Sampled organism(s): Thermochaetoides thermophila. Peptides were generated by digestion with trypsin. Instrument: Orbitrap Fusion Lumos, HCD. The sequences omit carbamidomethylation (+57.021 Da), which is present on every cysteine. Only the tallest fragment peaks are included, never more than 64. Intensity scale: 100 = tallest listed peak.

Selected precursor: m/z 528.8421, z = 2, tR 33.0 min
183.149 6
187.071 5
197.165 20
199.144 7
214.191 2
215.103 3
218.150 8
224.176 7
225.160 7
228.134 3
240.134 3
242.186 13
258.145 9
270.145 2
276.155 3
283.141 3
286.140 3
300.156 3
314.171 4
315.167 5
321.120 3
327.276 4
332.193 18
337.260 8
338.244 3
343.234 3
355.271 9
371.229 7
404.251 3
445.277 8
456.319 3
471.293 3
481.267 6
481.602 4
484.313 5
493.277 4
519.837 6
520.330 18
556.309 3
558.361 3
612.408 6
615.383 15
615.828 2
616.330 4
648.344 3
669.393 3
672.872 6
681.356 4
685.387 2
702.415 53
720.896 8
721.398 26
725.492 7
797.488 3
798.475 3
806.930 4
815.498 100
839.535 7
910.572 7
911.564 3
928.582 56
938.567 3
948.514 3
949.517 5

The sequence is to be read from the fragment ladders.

A neutral mass of 1055.670 Da follows from the precursor at m/z 528.8421 with charge 2+.

y ladder, read from the C-terminal end, beginning with water plus a proton (19.018):
y2 218.150: +199.132 = a gap that could be A + K
y3 332.193: +114.043 = N
y4 445.277: +113.084 = L/I
y5 558.361: +113.084 = L/I
y6 615.383: +57.022 = G
y7 702.415: +87.032 = S
y8 815.498: +113.083 = L/I
y9 928.582: +113.084 = L/I
MH+ exceeds the last y ion by 128.09, corresponding to K

b-ion series, N-terminus onward, starting at 1.007 (a proton):
b2 242.186: +241.179 = a gap that could be K + L/I
b3 355.271: +113.085 = L/I
b ion 612.408: +257.137 = a gap that could be E + K, or R + T
b ion 725.492: +113.084 = L/I
b ion 839.535: +114.043 = N
b ion 910.572: +71.037 = A
Whole peptide (MH+, less water) minus the last b ion: 128.09 = K

Matched to KLLSGLINAK, 1055.670 Da calc. Note that the steps do not separate L from I.

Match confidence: confident
Annotation: [(214.191, "a2+"), (218.150, "y2+"), (224.176, "b2-H2O+"), (225.160, "b2-NH3+"), (228.134, "internal-IN"), (240.134, "internal-LSG-H2O"), (242.186, "b2+"), (258.145, "internal-LSG"), (315.167, "y3-NH3+"), (327.276, "a3+"), (332.193, "y3+"), (337.260, "b3-H2O+"), (338.244, "b3-NH3+"), (355.271, "b3+"), (371.229, "internal-LLSG"), (445.277, "y4+"), (519.837, "precursor-H2O++"), (520.330, "precursor-NH3++"), (558.361, "y5+"), (612.408, "b6+"), (615.383, "y6+"), (685.387, "y7-NH3+"), (702.415, "y7+"), (725.492, "b7+"), (797.488, "y8-H2O+"), (798.475, "y8-NH3+"), (815.498, "y8+"), (839.535, "b8+"), (910.572, "b9+"), (911.564, "y9-NH3+"), (928.582, "y9+")]